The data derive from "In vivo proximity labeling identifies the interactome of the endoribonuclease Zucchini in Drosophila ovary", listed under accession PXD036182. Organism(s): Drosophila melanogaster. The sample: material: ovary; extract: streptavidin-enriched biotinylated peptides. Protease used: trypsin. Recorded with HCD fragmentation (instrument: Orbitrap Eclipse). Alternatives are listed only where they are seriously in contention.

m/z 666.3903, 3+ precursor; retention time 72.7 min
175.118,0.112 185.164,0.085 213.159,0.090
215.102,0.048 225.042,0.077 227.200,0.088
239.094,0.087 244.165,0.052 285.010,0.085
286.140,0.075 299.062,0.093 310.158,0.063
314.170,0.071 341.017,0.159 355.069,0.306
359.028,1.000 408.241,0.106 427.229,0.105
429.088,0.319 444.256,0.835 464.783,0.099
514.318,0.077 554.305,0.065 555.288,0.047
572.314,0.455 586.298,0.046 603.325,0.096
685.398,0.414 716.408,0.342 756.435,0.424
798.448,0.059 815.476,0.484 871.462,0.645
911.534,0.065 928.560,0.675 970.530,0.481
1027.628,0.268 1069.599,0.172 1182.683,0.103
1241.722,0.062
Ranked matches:
1) KNVFNLVLVVDALQPTAR | confident, 99%
PTMs: none | Calculated monoisotopic mass: 1996.1469 Da | Matched intensity: 74% | Bonds covered: 11 of 17 | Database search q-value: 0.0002 | Order not fixed by the main ion series: K1-N5, P15-A17
Identified fragments: 175.12: y(1), 444.26: y(4), 572.31: y(5), 685.40: y(6), 756.44: y(7), 871.46: y(8), 970.53: y(9), 1069.60: y(10), 1182.68: y(11), 603.33: b(5), 716.41: b(6), 815.48: b(7), 408.24: b(7)++, 928.56: b(8), 464.78: b(8)++, 1027.63: b(9), 514.32: b(9)++, 1241.72: b(11), 427.23: y(4)-NH3, 554.31: y(5)-H2O, 555.29: y(5)-NH3, 586.30: b(5)-NH3, 798.45: b(7)-NH3, 911.53: b(8)-NH3, 185.16: int LV-CO, 213.16: int LV, 215.10: int VD, 286.14: int VDA, 314.17: int VVD